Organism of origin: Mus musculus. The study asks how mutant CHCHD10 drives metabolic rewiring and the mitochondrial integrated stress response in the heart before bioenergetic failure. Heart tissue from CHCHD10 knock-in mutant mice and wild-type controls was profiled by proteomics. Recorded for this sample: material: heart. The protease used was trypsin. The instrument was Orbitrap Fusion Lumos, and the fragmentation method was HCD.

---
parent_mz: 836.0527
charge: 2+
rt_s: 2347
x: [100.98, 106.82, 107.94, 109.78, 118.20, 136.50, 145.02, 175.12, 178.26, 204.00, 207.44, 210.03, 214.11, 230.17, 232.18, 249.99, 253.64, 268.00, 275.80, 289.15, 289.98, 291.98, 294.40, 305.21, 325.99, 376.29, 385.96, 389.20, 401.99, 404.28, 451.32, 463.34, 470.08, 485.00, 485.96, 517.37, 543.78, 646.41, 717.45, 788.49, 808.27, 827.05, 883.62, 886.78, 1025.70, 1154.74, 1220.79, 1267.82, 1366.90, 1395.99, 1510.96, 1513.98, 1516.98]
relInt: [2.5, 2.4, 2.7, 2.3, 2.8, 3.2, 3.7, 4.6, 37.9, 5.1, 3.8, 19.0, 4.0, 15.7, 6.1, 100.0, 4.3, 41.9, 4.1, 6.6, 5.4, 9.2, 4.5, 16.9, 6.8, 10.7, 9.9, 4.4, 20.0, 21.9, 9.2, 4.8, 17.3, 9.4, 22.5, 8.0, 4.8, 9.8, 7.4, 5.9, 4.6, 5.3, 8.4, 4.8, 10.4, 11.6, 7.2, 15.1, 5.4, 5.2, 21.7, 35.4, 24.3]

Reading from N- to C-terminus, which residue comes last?
Lysine [K].

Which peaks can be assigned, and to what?
451.32 → y1
883.62 → y2
1025.70 → y4
1154.74 → y5
1267.82 → y6
404.28 → b1
517.37 → b2
646.41 → b3
717.45 → b4
788.49 → b5
1220.79 → b6
376.29 → a1
827.05 → precursor-H2O++
305.21 → intact tag

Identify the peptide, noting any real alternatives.
[+304.2071]-VIEAAK[+304.2071]K[+304.2071]
Confidence: firm

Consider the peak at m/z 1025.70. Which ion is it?
m/z 1025.70: y4, the last 4 residues (AAKK), charge 1+.

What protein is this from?
Hydroxyacylglutathione hydrolase, mitochondrial (Hagh, Q99KB8), residues 85 to 91.

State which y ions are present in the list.
y1, y2, y4, y5 and y6.